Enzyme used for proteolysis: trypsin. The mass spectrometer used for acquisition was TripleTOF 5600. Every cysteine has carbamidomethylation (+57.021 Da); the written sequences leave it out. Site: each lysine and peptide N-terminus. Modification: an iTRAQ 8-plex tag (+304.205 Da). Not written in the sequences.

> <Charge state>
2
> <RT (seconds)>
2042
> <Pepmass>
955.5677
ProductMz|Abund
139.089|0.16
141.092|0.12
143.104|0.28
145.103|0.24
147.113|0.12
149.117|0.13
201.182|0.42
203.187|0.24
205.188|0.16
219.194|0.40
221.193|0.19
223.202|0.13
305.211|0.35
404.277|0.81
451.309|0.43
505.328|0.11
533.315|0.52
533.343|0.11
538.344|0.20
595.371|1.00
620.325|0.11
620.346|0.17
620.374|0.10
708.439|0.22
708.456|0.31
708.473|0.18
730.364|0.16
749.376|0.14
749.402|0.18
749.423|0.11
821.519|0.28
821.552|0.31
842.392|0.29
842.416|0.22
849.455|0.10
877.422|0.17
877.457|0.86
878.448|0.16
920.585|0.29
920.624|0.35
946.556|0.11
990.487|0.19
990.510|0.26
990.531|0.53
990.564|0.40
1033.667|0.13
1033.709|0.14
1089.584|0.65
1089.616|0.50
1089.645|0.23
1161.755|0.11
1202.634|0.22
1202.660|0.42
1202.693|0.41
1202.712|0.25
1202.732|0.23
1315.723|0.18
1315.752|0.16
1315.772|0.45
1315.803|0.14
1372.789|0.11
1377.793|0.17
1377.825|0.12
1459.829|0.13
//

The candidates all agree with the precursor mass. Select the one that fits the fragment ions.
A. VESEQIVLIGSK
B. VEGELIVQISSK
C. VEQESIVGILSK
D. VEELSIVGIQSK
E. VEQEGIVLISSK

A
b and y ion matches: 20 for A, 7 for B, 13 for C, 7 for D and 7 for E.

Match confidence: confident, 99%
Annotated peaks:
451.31: y1
538.34: y2
595.37: y3
708.46: y4
821.55: y5
920.62: y6
1033.71: y7
1161.76: y8
1377.83: y10
404.28: b1
533.32: b2
620.35: b3
749.40: b4
877.46: b5
990.53: b6
1089.62: b7
1202.69: b8
1315.77: b9
1372.79: b10
1459.83: b11
505.33: a2
849.46: a5
946.56: parent-H2O 2+
305.21: tag ion